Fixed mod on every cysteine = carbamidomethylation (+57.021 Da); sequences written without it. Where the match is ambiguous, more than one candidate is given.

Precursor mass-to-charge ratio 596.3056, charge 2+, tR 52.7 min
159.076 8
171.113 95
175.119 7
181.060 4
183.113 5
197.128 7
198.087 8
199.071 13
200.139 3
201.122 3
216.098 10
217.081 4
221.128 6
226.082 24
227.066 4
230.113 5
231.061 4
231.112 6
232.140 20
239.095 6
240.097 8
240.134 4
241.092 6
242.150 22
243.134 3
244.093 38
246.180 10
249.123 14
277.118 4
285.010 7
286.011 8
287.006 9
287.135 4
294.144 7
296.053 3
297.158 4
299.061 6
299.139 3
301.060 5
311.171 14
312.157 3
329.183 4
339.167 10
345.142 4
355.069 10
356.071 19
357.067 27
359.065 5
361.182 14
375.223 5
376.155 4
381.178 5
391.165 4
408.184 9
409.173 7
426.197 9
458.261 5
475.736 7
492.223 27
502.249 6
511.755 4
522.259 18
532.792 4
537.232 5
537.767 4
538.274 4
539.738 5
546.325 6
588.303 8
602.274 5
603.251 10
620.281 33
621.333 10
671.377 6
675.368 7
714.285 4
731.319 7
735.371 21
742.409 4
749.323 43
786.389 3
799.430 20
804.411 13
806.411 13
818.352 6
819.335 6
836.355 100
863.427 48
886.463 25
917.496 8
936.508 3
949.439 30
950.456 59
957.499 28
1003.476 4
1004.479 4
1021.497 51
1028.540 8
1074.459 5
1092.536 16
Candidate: VAASGANVM(+15.99)EVK, confident, 99%
Modifications: oxidation on M9; Precursor mass error: +0.1 ppm; Intensity explained: 43%; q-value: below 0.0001; From protein: Chaperonin GroEL (groEL, O67943); Protein positions: 106-117; Species: Aquifex aeolicus; Order not fixed by the main ion series: V11-K12
Annotation:
* 246.180 = y_2+ +VK
* 375.223 = y_3+ +E
* 522.259 = y_4+ +M(+15.99)
* 621.333 = y_5+ +V
* 735.371 = y_6+ +N
* 806.411 = y_7+ +A
* 863.427 = y_8+ +G
* 950.456 = y_9+ +S
* 475.736 = y_9++
* 1021.497 = y_10+ +A
* 1092.536 = y_11+ +A
* 171.113 = b_2+ +VA
* 242.150 = b_3+ +A
* 329.183 = b_4+ +S
* 458.261 = y_4-CH4SO+
* 671.377 = y_6-CH4SO+
* 742.409 = y_7-CH4SO+
* 799.430 = y_8-CH4SO+
* 886.463 = y_9-CH4SO+
* 957.499 = y_10-CH4SO+
* 1003.476 = y_10-H2O+
* 1004.479 = y_10-NH3+
* 502.249 = y_10-H2O++
* 1028.540 = y_11-CH4SO+
* 537.767 = y_11-H2O++
* 311.171 = b_4-H2O+
* 198.087 = internal ASG-H2O
* 216.098 = internal ASG
* 230.113 = internal AAS
* 287.135 = internal AASG
* 376.155 = internal VM(+15.99)E
* 538.274 = y_11-H2O++ M+1

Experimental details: Sample from Aquifex aeolicus. Recorded for this sample: strain: VF5; material: cells; medium: SME mineral medium with thiosulfate under H2/CO2; time: late exponential phase; extract: total protein extract (5% SDS), S-Trap digestion. The enzyme used for digestion was trypsin. Note that the data were acquired on Q Exactive with HCD fragmentation.